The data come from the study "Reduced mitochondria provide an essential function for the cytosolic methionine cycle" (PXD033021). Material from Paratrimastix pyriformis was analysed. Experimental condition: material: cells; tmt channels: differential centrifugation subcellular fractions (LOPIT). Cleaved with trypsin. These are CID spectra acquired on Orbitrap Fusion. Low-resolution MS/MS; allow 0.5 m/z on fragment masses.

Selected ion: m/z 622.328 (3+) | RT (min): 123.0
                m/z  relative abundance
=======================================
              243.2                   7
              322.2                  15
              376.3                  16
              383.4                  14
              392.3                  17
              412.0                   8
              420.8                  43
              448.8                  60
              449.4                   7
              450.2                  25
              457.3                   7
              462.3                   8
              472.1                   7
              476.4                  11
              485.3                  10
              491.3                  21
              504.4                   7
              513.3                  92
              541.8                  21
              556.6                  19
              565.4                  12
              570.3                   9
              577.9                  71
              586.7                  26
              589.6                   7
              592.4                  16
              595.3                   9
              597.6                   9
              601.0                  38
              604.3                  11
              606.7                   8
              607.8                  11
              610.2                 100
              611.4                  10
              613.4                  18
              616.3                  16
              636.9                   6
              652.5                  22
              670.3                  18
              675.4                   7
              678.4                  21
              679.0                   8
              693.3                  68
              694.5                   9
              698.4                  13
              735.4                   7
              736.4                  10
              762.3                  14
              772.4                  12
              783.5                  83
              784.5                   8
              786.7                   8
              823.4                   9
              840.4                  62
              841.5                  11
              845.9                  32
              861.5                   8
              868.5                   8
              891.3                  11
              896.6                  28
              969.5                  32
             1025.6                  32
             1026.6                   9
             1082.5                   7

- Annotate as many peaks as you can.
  {"y2": 322.2, "y6 2+": 420.8, "b6 2+": 448.8, "y3": 450.2, "y7 2+": 485.3, "b7-H2O 2+": 504.4, "b7 2+": 513.3, "y8 2+": 541.8, "b8-H2O 2+": 577.9, "b8 2+": 586.7, "precursor-H2O 3+": 616.3, "b4": 670.3, "y5-H2O": 675.4, "y5": 693.3, "y5 iso1": 694.5, "b11 2+": 772.4, "b5": 783.5, "b5 iso1": 784.5, "y6-NH3": 823.4, "y6": 840.4, "y6 iso1": 841.5, "b12 2+": 845.9, "b6": 896.6, "y7": 969.5, "b7": 1025.6, "b7 iso1": 1026.6, "y8": 1082.5}

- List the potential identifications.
  (tmt)-IEPTLLEFDQQM(ox)R
Est. probability: 0.99

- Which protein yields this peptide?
  G10 protein (PAPYR_7700, A0ABQ8UCG4), residues 18 to 30.

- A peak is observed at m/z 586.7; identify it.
  The signal at m/z 586.7 is annotated b8 2+: the first 8 residues (IEPTLLEF), charge 2+.